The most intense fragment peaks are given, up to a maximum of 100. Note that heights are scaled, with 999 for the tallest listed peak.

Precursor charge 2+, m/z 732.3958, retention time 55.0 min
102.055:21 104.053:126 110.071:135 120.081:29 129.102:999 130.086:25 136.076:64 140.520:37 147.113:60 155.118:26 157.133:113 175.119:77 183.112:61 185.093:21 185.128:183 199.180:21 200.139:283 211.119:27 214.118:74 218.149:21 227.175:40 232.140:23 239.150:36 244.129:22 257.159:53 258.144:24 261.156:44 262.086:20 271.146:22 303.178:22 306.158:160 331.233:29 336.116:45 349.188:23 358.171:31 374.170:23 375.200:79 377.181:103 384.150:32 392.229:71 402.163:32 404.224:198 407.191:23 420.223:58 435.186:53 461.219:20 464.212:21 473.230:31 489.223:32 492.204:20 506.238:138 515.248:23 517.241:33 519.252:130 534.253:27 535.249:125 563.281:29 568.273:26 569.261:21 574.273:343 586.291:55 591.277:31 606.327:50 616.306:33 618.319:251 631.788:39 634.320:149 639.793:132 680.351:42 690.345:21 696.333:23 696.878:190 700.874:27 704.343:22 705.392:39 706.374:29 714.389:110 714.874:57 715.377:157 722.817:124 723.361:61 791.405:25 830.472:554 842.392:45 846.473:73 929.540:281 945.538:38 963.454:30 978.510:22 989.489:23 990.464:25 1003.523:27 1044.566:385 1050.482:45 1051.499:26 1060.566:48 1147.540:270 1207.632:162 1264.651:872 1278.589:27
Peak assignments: 136.076: Y immonium, 175.119: y(1), 183.112: b(2)-NH3, 200.139: b(2), 232.140: y(2), 239.150: b(3)-H2O, 257.159: b(3), 303.178: y(3), 336.116: internal GYD, 349.188: internal KGY, 392.229: a(4), 404.224: y(4), 420.223: b(4), 435.186: internal GYDV, 464.212: internal KGYD, 517.241: b(5)-H2O, 519.252: y(5), 535.249: b(5), 606.327: a(6), 616.306: b(6)-H2O, 618.319: y(6), 634.320: b(6), 696.878: y(13)++, 715.377: b(7)-H2O, 830.472: y(8), 846.473: b(8), 929.540: y(9), 945.538: b(9), 1044.566: y(10), 1060.566: b(10), 1207.632: y(11), 1264.651: y(12)
Putative IDs:
#1 AKGYDVVIVDTAGR, firm
PTMs: none | Formula: C64H106N18O21 | Calculated mass: 1462.7780 Da | Precursor error: -0.6 ppm | Intensity explained: 50% | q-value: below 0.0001 | Protein match: Signal recognition particle protein (ffh, A0A139KM24) | Precursor neutral mass: 1462.777 Da | Stretches of unproven order: V7-I8

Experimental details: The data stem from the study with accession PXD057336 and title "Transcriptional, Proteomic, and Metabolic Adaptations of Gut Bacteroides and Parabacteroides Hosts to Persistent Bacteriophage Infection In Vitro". The study asks how gut Bacteroides and Parabacteroides hosts adapt to persistent phage infection (crAss-like and other phages), allowing phage and host to coexist. Four phage-host pairs were serially co-cultured with phage, or without phage as controls, for 5 days in FAB medium, with 4 biological replicates each. Cell pellets and culture supernatants were collected at mid-log phase on day 5 for proteomics. The proteins were cleaved with trypsin. Instrument used: Orbitrap Exploris 480. Fragmentation used: HCD.